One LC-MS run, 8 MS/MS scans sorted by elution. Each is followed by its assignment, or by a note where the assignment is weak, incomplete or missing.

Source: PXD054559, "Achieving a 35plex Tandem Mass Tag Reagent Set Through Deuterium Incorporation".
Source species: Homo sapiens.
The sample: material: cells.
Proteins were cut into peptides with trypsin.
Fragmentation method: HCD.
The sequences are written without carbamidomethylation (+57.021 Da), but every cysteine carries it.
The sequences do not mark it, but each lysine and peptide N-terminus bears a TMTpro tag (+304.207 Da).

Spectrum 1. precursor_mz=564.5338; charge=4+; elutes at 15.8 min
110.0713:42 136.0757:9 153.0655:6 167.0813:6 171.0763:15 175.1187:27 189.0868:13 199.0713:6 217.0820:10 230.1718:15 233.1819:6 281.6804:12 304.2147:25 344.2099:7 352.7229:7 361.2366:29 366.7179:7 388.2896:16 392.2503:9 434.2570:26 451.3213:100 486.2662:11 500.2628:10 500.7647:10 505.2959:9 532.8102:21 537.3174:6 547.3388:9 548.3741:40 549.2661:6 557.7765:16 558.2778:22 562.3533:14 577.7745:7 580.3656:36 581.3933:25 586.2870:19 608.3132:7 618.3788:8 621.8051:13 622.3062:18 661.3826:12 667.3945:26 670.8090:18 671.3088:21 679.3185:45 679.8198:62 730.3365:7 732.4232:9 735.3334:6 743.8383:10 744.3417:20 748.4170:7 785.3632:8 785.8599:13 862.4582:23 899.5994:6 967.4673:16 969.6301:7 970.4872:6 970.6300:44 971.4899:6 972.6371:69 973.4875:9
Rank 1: ELNSNHDGADETSEK with an M+1 precursor (very high, 99%)
Marked peaks:
110.0713 42 imm. H
136.0757 9 ?
153.0655 6 ?
167.0813 6 ?
171.0763 15 internal-TS-H2O
175.1187 27 ?
189.0868 13 internal-TS
199.0713 6 internal-SE-H2O
217.0820 10 internal-SE
230.1718 15 ?
233.1819 6 ?
281.6804 12 y2-H2O++
304.2147 25 ?
344.2099 7 ?
352.7229 7 ?
361.2366 29 ?
366.7179 7 ?
388.2896 16 ?
392.2503 9 ?
434.2570 26 b1+
451.3213 100 y1+
486.2662 11 ?
500.2628 10 b6++
500.7647 10 b6++ M+1
505.2959 9 ?
532.8102 21 ?
537.3174 6 ?
547.3388 9 b2+
548.3741 40 ?
549.2661 6 b7-NH3++
557.7765 16 b7++
558.2778 22 b7++ M+1
562.3533 14 y2-H2O+
577.7745 7 b8-NH3++
580.3656 36 y2+
581.3933 25 ?
586.2870 19 b8++
608.3132 7 ?
618.3788 8 ?
621.8051 13 b9++
622.3062 18 b9++ M+1
661.3826 12 b3+
667.3945 26 y3+
670.8090 18 b10-NH3++
671.3088 21 b10-NH3++ M+1
679.3185 45 b10++
679.8198 62 b10++ M+1
730.3365 7 ?
732.4232 9 ?
735.3334 6 b11-NH3++
743.8383 10 b11++
744.3417 20 b11++ M+1
748.4170 7 b4+
785.3632 8 b12-H2O++
785.8599 13 b12-H2O++ M+1
862.4582 23 b5+
899.5994 6 ?
967.4673 16 ?
969.6301 7 ?
970.4872 6 ?
970.6300 44 ?
971.4899 6 ?
972.6371 69 ?
973.4875 9 ?

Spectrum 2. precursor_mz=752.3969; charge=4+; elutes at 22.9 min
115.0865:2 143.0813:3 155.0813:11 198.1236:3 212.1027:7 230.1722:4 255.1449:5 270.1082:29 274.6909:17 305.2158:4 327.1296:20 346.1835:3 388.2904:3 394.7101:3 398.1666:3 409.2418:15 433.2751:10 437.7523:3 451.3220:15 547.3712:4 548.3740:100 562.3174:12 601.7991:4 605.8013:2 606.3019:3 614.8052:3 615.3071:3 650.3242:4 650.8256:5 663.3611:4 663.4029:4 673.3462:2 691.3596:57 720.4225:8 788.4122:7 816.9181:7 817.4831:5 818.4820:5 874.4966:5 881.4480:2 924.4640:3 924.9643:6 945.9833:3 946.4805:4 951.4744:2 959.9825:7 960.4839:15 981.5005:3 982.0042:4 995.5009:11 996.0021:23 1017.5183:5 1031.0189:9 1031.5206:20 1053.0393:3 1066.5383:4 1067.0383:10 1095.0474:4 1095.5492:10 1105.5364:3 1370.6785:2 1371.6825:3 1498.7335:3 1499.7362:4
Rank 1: QEEPPPGPQRPDQSAAAAGPGDPK with an M+1 precursor (very high, 99%)
Marked peaks:
115.0865 2 internal-AA-CO
143.0813 3 internal-AA
155.0813 11 internal-PG
198.1236 3 ?
212.1027 7 internal-GPG
230.1722 4 ?
255.1449 5 ?
270.1082 29 internal-PGD
274.6909 17 y2++
305.2158 4 intact tag
327.1296 20 internal-GPGD
346.1835 3 ?
388.2904 3 ?
394.7101 3 ?
398.1666 3 ?
409.2418 15 y5++
433.2751 10 b1+
437.7523 3 y6++
451.3220 15 y1+
547.3712 4 ?
548.3740 100 y2+
562.3174 12 b2+
601.7991 4 ?
605.8013 2 ?
606.3019 3 ?
614.8052 3 ?
615.3071 3 ?
650.3242 4 ?
650.8256 5 ?
663.3611 4 a3+
663.4029 4 y3+
673.3462 2 b3-H2O+
691.3596 57 b3+
720.4225 8 y4+
788.4122 7 b4+
816.9181 7 b12++
817.4831 5 y5+
818.4820 5 y5+ M+1
874.4966 5 y6+
881.4480 2 ?
924.4640 3 b14++
924.9643 6 b14++ M+1
945.9833 3 ?
946.4805 4 ?
951.4744 2 b15-NH3++
959.9825 7 b15++
960.4839 15 b15++ M+1
981.5005 3 ?
982.0042 4 ?
995.5009 11 b16++
996.0021 23 b16++ M+1
1017.5183 5 ?
1031.0189 9 b17++
1031.5206 20 b17++ M+1
1053.0393 3 ?
1066.5383 4 b18++
1067.0383 10 b18++ M+1
1095.0474 4 b19++
1095.5492 10 b19++ M+1
1105.5364 3 ?
1370.6785 2 ?
1371.6825 3 ?
1498.7335 3 ?
1499.7362 4 ?

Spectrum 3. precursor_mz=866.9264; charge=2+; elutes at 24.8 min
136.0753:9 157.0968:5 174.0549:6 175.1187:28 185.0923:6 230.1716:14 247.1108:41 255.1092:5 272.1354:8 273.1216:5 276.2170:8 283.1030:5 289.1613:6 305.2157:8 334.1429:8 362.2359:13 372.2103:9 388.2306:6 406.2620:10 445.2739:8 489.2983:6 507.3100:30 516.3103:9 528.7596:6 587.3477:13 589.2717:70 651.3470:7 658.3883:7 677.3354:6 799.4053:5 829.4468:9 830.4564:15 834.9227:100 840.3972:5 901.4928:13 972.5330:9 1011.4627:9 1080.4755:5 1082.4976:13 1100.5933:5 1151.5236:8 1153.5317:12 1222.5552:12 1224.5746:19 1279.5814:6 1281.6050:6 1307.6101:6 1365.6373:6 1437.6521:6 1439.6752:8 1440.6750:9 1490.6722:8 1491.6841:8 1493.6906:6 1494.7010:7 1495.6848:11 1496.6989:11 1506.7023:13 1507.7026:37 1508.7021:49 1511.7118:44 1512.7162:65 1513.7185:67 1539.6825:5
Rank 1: GM(ox)AAAGNYAW(diox)VNR (high, 90%)
Marked peaks:
136.0753 9 imm. Y
157.0968 5 ?
174.0549 6 ?
175.1187 28 y1+
185.0923 6 ?
230.1716 14 ?
247.1108 41 ?
255.1092 5 ?
272.1354 8 y2-NH3+
273.1216 5 ?
276.2170 8 ?
283.1030 5 ?
289.1613 6 y2+
305.2157 8 intact tag
334.1429 8 ?
362.2359 13 b1+
372.2103 9 ?
388.2306 6 y3+
406.2620 10 ?
445.2739 8 b2-CH4SO+
489.2983 6 ?
507.3100 30 ?
516.3103 9 b3-CH4SO+
528.7596 6 ?
587.3477 13 b4-CH4SO+
589.2717 70 y4-NH3+
651.3470 7 b4+
658.3883 7 ?
677.3354 6 y5+
799.4053 5 ?
829.4468 9 b7-CH4SO+
830.4564 15 ?
834.9227 100 parent-CH4SO++
840.3972 5 y6+
901.4928 13 ?
972.5330 9 ?
1011.4627 9 y8+
1080.4755 5 ?
1082.4976 13 y9+
1100.5933 5 ?
1151.5236 8 ?
1153.5317 12 y10+
1222.5552 12 ?
1224.5746 19 y11+
1279.5814 6 ?
1281.6050 6 ?
1307.6101 6 y12-CH4SO+
1365.6373 6 ?
1437.6521 6 ?
1439.6752 8 ?
1440.6750 9 ?
1490.6722 8 ?
1491.6841 8 ?
1493.6906 6 ?
1494.7010 7 ?
1495.6848 11 ?
1496.6989 11 ?
1506.7023 13 ?
1507.7026 37 ?
1508.7021 49 ?
1511.7118 44 ?
1512.7162 65 ?
1513.7185 67 ?
1539.6825 5 ?

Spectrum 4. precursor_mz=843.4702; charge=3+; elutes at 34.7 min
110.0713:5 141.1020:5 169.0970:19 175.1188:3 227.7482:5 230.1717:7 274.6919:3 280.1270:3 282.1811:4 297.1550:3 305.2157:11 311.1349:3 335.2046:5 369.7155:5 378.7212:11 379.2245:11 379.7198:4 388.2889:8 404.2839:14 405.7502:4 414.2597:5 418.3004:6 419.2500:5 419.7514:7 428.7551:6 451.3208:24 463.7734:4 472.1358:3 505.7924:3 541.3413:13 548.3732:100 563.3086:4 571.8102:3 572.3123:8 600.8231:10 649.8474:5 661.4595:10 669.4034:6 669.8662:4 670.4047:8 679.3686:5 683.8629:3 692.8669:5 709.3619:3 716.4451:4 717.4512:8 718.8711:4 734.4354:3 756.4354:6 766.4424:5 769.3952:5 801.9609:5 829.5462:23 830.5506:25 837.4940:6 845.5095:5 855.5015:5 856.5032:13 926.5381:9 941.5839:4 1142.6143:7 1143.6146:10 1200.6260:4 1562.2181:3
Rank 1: VHQSVATDGPSSTQPALPK (very high, 99%)
Marked peaks:
110.0713 5 imm. H
141.1020 5 internal-PA-CO
169.0970 19 internal-PA
175.1188 3 ?
227.7482 5 ?
230.1717 7 ?
274.6919 3 y2++
280.1270 3 ?
282.1811 4 internal-PAL
297.1550 3 internal-QPA
305.2157 11 intact tag
311.1349 3 ?
335.2046 5 b3++
369.7155 5 b4-H2O++
378.7212 11 b4++
379.2245 11 ?
379.7198 4 ?
388.2889 8 ?
404.2839 14 b1+
405.7502 4 ?
414.2597 5 ?
418.3004 6 ?
419.2500 5 b5-H2O++
419.7514 7 ?
428.7551 6 ?
451.3208 24 y1+
463.7734 4 b6++
472.1358 3 ?
505.7924 3 ?
541.3413 13 b2+
548.3732 100 y2+
563.3086 4 ?
571.8102 3 b8++
572.3123 8 ?
600.8231 10 ?
649.8474 5 ?
661.4595 10 y3+
669.4034 6 b3+
669.8662 4 ?
670.4047 8 ?
679.3686 5 ?
683.8629 3 ?
692.8669 5 ?
709.3619 3 ?
716.4451 4 ?
717.4512 8 ?
718.8711 4 ?
734.4354 3 ?
756.4354 6 b4+
766.4424 5 ?
769.3952 5 ?
801.9609 5 ?
829.5462 23 y5+
830.5506 25 ?
837.4940 6 b5-H2O+
845.5095 5 ?
855.5015 5 b5+
856.5032 13 ?
926.5381 9 b6+
941.5839 4 ?
1142.6143 7 b8+
1143.6146 10 ?
1200.6260 4 ?
1562.2181 3 ?

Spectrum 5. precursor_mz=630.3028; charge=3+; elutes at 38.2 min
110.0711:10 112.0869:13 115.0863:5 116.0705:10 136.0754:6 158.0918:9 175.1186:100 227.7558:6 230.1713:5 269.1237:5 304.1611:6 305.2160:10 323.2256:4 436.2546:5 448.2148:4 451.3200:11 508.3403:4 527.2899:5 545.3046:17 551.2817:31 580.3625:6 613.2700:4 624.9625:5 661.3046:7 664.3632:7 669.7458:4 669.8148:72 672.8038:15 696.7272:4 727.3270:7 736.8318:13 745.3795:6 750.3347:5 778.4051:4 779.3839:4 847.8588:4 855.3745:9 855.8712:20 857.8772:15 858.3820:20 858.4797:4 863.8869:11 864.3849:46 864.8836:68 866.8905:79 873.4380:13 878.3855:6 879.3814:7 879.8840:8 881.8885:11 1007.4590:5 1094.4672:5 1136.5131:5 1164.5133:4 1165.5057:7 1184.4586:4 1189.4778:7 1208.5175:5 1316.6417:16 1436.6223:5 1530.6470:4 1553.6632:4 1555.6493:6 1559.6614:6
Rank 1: MDLNSEQAEQLER and a sodium ion in place of a proton (+21.982 Da), position not fixed by the fragments (high, 90%)
Marked peaks:
110.0711 10 ?
112.0869 13 imm. R-NH3
115.0863 5 ?
116.0705 10 ?
136.0754 6 ?
158.0918 9 y1-NH3+
175.1186 100 y1+
227.7558 6 ?
230.1713 5 ?
269.1237 5 ?
304.1611 6 y2+
305.2160 10 intact tag
323.2256 4 ?
436.2546 5 b1+
448.2148 4 ?
451.3200 11 ?
508.3403 4 ?
527.2899 5 y4-H2O+
545.3046 17 y4+
551.2817 31 b2+
580.3625 6 ?
613.2700 4 y10++
624.9625 5 ?
661.3046 7 y11-NH3++
664.3632 7 b3+
669.7458 4 ?
669.8148 72 y11++
672.8038 15 ?
696.7272 4 ?
727.3270 7 y12++
736.8318 13 ?
745.3795 6 y6+
750.3347 5 ?
778.4051 4 b4+
779.3839 4 ?
847.8588 4 ?
855.3745 9 ?
855.8712 20 ?
857.8772 15 ?
858.3820 20 ?
858.4797 4 ?
863.8869 11 ?
864.3849 46 ?
864.8836 68 ?
866.8905 79 ?
873.4380 13 y7+
878.3855 6 ?
879.3814 7 ?
879.8840 8 ?
881.8885 11 ?
1007.4590 5 ?
1094.4672 5 y9-NH3+
1136.5131 5 ?
1164.5133 4 ?
1165.5057 7 ?
1184.4586 4 ?
1189.4778 7 ?
1208.5175 5 y10-NH3+
1316.6417 16 ?
1436.6223 5 y12-NH3+
1530.6470 4 ?
1553.6632 4 ?
1555.6493 6 ?
1559.6614 6 ?

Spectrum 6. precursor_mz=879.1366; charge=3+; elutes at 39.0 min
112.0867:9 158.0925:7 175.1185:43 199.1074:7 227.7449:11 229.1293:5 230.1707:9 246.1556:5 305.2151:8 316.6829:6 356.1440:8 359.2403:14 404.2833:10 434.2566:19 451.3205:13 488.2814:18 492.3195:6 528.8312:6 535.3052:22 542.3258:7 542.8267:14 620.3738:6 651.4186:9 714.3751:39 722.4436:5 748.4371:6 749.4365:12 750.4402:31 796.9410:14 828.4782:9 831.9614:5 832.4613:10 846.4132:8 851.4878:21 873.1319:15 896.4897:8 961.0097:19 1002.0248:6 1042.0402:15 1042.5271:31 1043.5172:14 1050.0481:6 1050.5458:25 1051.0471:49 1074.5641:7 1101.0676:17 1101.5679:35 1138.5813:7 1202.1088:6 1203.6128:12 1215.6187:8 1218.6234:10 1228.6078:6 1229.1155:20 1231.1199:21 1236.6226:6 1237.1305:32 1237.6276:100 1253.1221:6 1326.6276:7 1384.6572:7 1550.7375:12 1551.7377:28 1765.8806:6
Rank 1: ETPPVVRPAGPGEAQ(deam)EPEELAR with an M+1 precursor (low, 55%); else ETPPVVRPAGPGEAQEPEELAR with an M+2 precursor (very low, 35%)
The 1 Da shift has two readings: isotope or deamidation.
Marked peaks under the best match:
112.0867 9 imm. R-NH3
158.0925 7 y1-NH3+
175.1185 43 y1+
199.1074 7 ?
227.7449 11 ?
229.1293 5 y2-NH3+
230.1707 9 ?
246.1556 5 y2+
305.2151 8 intact tag
316.6829 6 ?
356.1440 8 internal-Q(deam)EP
359.2403 14 y3+
404.2833 10 ?
434.2566 19 b1+
451.3205 13 ?
488.2814 18 y4+
492.3195 6 ?
528.8312 6 ?
535.3052 22 b2+
542.3258 7 b7++
542.8267 14 b7++ M+1
620.3738 6 ?
651.4186 9 ?
714.3751 39 y6+
722.4436 5 ?
748.4371 6 ?
749.4365 12 ?
750.4402 31 ?
796.9410 14 ?
828.4782 9 b5+
831.9614 5 b14++
832.4613 10 b14++ M+1
846.4132 8 ?
851.4878 21 ?
873.1319 15 parent-NH3+++
896.4897 8 b15++
961.0097 19 b16++
1002.0248 6 y19++
1042.0402 15 y20-NH3++
1042.5271 31 ?
1043.5172 14 y9+
1050.0481 6 ?
1050.5458 25 y20++
1051.0471 49 y20++ M+1
1074.5641 7 ?
1101.0676 17 y21++
1101.5679 35 y21++ M+1
1138.5813 7 b19++
1202.1088 6 ?
1203.6128 12 ?
1215.6187 8 ?
1218.6234 10 ?
1228.6078 6 ?
1229.1155 20 ?
1231.1199 21 ?
1236.6226 6 ?
1237.1305 32 ?
1237.6276 100 ?
1253.1221 6 ?
1326.6276 7 y12+
1384.6572 7 ?
1550.7375 12 ?
1551.7377 28 y15+
1765.8806 6 ?

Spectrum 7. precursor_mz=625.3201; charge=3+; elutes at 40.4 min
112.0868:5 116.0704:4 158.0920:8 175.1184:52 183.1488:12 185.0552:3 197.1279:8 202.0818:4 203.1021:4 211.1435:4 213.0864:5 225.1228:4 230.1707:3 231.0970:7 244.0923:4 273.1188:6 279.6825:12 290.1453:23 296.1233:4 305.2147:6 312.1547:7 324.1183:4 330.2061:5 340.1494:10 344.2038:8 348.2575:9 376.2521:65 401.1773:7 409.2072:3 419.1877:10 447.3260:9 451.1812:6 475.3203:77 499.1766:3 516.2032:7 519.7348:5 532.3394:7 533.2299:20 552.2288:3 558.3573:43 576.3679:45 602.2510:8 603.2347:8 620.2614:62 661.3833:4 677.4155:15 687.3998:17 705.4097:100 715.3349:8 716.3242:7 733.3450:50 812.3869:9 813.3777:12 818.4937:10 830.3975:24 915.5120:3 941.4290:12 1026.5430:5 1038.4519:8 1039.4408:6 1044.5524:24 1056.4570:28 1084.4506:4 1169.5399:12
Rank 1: AVTELN(-nh3)EPLSNEDR (moderate, 75%)
Marked peaks:
112.0868 5 imm. R-NH3
116.0704 4 ?
158.0920 8 y1-NH3+
175.1184 52 y1+
183.1488 12 internal-PL-CO
185.0552 3 ?
197.1279 8 ?
202.0818 4 internal-SN
203.1021 4 internal-TE-CO
211.1435 4 internal-PL
213.0864 5 internal-TE-H2O
225.1228 4 ?
230.1707 3 ?
231.0970 7 internal-TE
244.0923 4 internal-NE
273.1188 6 y2-NH3+
279.6825 12 ?
290.1453 23 y2+
296.1233 4 ?
305.2147 6 intact tag
312.1547 7 ?
324.1183 4 internal-N(-nh3)EP
330.2061 5 ?
340.1494 10 internal-ELN(-nh3)
344.2038 8 ?
348.2575 9 a1+
376.2521 65 b1+
401.1773 7 y3-H2O+
409.2072 3 ?
419.1877 10 y3+
447.3260 9 a2+
451.1812 6 ?
475.3203 77 b2+
499.1766 3 ?
516.2032 7 y4-NH3+
519.7348 5 ?
532.3394 7 ?
533.2299 20 y4+
552.2288 3 ?
558.3573 43 b3-H2O+
576.3679 45 b3+
602.2510 8 y5-H2O+
603.2347 8 y5-NH3+
620.2614 62 y5+
661.3833 4 ?
677.4155 15 a4+
687.3998 17 b4-H2O+
705.4097 100 b4+
715.3349 8 y6-H2O+
716.3242 7 y6-NH3+
733.3450 50 y6+
812.3869 9 y7-H2O+
813.3777 12 y7-NH3+
818.4937 10 b5+
830.3975 24 y7+
915.5120 3 b6+
941.4290 12 y8-H2O+
1026.5430 5 b7-H2O+
1038.4519 8 y9-H2O+
1039.4408 6 ?
1044.5524 24 b7+
1056.4570 28 y9+
1084.4506 4 ?
1169.5399 12 y10+

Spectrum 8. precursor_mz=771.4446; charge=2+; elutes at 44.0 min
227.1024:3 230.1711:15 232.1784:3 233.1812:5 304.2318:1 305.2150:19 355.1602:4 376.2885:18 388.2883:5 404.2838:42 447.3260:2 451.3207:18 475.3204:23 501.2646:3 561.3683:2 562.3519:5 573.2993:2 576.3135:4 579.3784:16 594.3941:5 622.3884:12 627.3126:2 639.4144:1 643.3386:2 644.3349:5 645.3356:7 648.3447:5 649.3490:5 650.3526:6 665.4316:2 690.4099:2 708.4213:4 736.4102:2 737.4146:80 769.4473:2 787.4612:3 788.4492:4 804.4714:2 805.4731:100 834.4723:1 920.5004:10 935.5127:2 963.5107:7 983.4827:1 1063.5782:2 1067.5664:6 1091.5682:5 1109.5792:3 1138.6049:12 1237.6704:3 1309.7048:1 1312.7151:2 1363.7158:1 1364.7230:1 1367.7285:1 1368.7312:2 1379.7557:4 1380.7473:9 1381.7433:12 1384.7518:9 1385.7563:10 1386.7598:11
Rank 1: VAFDPEQK (very high, 99%)
Marked peaks:
227.1024 3 internal-PE
230.1711 15 ?
232.1784 3 ?
233.1812 5 ?
304.2318 1 ?
305.2150 19 intact tag
355.1602 4 internal-PEQ
376.2885 18 a1+
388.2883 5 ?
404.2838 42 b1+
447.3260 2 a2+
451.3207 18 y1+
475.3204 23 b2+
501.2646 3 ?
561.3683 2 y2-H2O+
562.3519 5 y2-NH3+
573.2993 2 ?
576.3135 4 ?
579.3784 16 y2+
594.3941 5 a3+
622.3884 12 b3+
627.3126 2 ?
639.4144 1 ?
643.3386 2 ?
644.3349 5 ?
645.3356 7 ?
648.3447 5 ?
649.3490 5 ?
650.3526 6 ?
665.4316 2 ?
690.4099 2 y3-H2O+
708.4213 4 y3+
736.4102 2 ?
737.4146 80 b4+
769.4473 2 ?
787.4612 3 y4-H2O+
788.4492 4 y4-NH3+
804.4714 2 ?
805.4731 100 y4+
834.4723 1 b5+
920.5004 10 y5+
935.5127 2 a6+
963.5107 7 b6+
983.4827 1 ?
1063.5782 2 a7+
1067.5664 6 y6+
1091.5682 5 b7+
1109.5792 3 ?
1138.6049 12 y7+
1237.6704 3 ?
1309.7048 1 ?
1312.7151 2 ?
1363.7158 1 ?
1364.7230 1 ?
1367.7285 1 ?
1368.7312 2 ?
1379.7557 4 ?
1380.7473 9 ?
1381.7433 12 ?
1384.7518 9 ?
1385.7563 10 ?
1386.7598 11 ?